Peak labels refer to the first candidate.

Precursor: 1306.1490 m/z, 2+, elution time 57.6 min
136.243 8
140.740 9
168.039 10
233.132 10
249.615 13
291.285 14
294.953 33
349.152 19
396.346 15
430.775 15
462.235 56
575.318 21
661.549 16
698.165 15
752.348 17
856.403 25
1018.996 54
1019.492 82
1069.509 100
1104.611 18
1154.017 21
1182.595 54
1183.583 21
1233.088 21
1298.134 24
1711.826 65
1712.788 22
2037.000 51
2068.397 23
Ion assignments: 1069.509 = y10, 1182.595 = y11 +L, 1711.826 = y16, 856.403 = y16++, 2037.000 = y19 +PDL, 1018.996 = y19++, 462.235 = b4, 575.318 = b5 +L, 1183.583 = b11-H2O, 1154.017 = b22-NH3++, 349.152 = int. SNF, 1019.492 = y19++ 13C
Match: LSNFLPDLPGM(+15.99)IDLPGSHDNSSLR
Match confidence: 0.60

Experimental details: This sample is of Homo sapiens origin. Digestion enzyme: trypsin. Which fragmentation method? HCD.